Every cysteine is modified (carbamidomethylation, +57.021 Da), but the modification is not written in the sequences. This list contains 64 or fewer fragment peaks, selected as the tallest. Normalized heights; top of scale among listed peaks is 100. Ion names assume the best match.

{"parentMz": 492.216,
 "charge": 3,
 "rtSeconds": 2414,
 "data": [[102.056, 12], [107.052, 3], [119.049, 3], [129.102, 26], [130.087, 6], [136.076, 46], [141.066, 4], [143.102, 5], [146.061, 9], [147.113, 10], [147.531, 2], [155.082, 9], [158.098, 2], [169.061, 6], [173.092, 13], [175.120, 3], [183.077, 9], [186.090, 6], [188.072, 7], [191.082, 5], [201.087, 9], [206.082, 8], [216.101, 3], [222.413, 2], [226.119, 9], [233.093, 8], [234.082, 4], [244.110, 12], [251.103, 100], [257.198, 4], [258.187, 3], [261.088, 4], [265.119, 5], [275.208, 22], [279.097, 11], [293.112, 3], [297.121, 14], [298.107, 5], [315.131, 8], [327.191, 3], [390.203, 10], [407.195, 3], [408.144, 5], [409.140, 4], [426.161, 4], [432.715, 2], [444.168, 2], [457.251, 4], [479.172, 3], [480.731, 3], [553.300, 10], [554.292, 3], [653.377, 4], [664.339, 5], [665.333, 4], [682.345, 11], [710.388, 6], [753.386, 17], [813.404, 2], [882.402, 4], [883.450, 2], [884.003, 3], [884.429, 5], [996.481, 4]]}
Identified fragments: {"147.113": "y1", "275.208": "y2", "553.300": "y4", "682.345": "y5", "753.386": "y6", "996.481": "y8", "279.097": "b2", "408.144": "b3", "479.172": "b4", "129.102": "y1-H2O", "130.087": "y1-NH3", "257.198": "y2-H2O", "664.339": "y5-H2O", "432.715": "y7-H2O++", "261.088": "b2-H2O", "251.103": "a2", "173.092": "int EA-CO", "183.077": "int EA-H2O", "186.090": "int AN", "201.087": "int EA", "265.119": "int YE-CO", "293.112": "int YE", "297.121": "int EAN-H2O", "315.131": "int EAN", "407.195": "int YDK", "102.056": "imm(E)", "136.076": "imm(Y)"}
Candidate: DYEANEAEYDKK
Chance of being right: 99%
PTMs: none | Calculated mass: 1473.6260 Da | Explained intensity: 68% | Cleavages seen: 8 of 11 | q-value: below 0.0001 | Protein: Fructose-bisphosphate aldolase (fba, P0A4S1) | Order not shown by the fragments: D1-Y2, N5-E6, Y9-D10

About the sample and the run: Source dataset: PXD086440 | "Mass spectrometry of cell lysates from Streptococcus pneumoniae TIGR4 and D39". Species listed for the study: Streptococcus pneumoniae TIGR4 and Streptococcus pneumoniae D39. Sample details: strain: D39; genotype: wild type; material: cell lysate; extract: size-exclusion fractions 4-5, >10 kDa, SDS-PAGE band. Proteolysis was carried out with trypsin. For these measurements the instrument was Q Exactive HF.